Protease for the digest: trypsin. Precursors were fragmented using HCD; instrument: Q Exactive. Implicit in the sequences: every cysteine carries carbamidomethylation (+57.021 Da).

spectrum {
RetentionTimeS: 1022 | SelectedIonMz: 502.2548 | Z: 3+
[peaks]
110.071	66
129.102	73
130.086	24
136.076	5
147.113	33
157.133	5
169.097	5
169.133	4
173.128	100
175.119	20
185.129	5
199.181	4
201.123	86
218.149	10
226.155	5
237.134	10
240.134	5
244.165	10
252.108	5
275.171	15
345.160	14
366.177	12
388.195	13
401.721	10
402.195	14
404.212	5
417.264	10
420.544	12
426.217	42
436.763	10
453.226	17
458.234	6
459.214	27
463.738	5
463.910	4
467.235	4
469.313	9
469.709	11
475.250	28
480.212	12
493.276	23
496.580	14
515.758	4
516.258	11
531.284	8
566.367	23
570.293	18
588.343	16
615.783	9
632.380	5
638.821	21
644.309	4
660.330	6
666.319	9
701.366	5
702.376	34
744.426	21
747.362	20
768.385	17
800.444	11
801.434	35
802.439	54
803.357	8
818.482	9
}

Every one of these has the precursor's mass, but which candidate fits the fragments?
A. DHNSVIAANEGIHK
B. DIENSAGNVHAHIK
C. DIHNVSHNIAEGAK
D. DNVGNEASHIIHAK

DIHNVSHNIAEGAK, option C. Matching b and y ions: 3 for A, 2 for B, 17 for C and 3 for D.

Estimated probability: 99%
Ions assigned: Imm-H at 110.071 | y1-H2O at 129.102 | y1-NH3 at 130.086 | y1 at 147.113 | int(IA-CO) at 157.133 | int(IA) at 185.129 | a2 at 201.123 | y2 at 218.149 | int(HN) at 252.108 | y3 at 275.171 | b3 at 366.177 | b7++ at 402.195 | y4 at 404.212 | y12+++ at 426.217 | b8++ at 459.214 | y9++ at 463.738 | y13+++ at 463.910 | y5 at 475.250 | b4 at 480.212 | precursor-NH3+++ at 496.580 | b9++ at 515.758 | y11++ at 570.293 | y6 at 588.343 | y12++ at 638.821 | b12++ at 644.309 | b6 at 666.319 | y7 at 702.376